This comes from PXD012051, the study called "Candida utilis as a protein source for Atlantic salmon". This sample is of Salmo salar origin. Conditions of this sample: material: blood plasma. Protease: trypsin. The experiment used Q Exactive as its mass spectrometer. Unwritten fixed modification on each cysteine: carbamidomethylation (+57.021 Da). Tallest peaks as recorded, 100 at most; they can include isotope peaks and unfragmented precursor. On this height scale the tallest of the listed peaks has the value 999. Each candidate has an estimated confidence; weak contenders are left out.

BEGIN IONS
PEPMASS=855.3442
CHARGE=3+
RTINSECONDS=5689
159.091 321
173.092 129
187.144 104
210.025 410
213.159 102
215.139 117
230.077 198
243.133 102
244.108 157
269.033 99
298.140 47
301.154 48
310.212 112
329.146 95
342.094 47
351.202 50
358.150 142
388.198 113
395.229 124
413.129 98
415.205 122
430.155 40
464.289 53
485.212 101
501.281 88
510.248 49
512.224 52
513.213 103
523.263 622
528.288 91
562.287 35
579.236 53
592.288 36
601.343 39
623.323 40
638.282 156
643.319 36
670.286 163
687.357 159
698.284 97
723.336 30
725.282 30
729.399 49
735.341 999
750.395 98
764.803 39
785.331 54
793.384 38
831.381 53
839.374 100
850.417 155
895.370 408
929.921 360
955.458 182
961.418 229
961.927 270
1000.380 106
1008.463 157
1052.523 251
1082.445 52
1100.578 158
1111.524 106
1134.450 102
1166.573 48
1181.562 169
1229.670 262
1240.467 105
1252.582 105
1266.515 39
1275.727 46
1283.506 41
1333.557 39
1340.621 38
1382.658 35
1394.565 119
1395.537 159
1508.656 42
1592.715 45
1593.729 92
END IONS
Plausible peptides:
1. N(+0.98)GGVCVKDGMDFDCLCPDGFSGR [85%]
2. something else [15%]
Precursor mass error: -5.0 ppm; Organism: Salmo salar; Residues whose order the peaks leave open: N1-G3, C5-D8, G9-D11, D13-C14, G19-R23
Ions assigned: [(523.263, "y5"), (638.282, "y6"), (735.341, "y7"), (895.370, "y8"), (1008.463, "y9"), (1283.506, "y11"), (230.077, "b3"), (329.146, "b4"), (831.381, "b8"), (1134.450, "b11"), (764.803, "y13-17^2")]